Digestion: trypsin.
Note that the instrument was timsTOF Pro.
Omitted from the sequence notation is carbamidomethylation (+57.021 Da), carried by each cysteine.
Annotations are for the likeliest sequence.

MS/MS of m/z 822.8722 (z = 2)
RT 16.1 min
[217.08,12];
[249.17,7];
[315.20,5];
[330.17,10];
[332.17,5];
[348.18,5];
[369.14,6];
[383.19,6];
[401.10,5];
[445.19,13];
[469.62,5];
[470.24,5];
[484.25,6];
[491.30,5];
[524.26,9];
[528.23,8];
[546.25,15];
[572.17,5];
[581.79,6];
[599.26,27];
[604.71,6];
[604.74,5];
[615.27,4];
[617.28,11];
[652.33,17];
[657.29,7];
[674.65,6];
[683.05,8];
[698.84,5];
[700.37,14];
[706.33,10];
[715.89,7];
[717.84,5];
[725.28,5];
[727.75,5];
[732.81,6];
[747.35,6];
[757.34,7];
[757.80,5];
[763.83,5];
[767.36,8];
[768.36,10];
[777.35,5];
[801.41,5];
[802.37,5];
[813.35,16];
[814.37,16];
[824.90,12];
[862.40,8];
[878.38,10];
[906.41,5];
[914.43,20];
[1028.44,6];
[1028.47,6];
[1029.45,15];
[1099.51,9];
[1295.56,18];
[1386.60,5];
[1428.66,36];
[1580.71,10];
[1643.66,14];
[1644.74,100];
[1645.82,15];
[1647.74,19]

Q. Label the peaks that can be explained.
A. 217.08 b2, 330.17 b3, 445.19 b4, 524.26 y4, 528.23 b5-H2O, 546.25 b5, 599.26 b6-H2O, 617.28 b6, 652.33 y5, 706.33 y12-NH3++, 767.36 y6, 814.37 precursor-NH3++, 878.38 b8, 914.43 y7, 1028.47 y8, 1099.51 y9, 1428.66 y12, 1644.74 precursor

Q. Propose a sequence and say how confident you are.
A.
- SEIDTANFDQEFTK, probability 99%

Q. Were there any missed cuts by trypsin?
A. Zero.

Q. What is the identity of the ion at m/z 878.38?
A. Peak m/z 878.38 -> b8: the first 8 residues (SEIDTANF), charge 1+.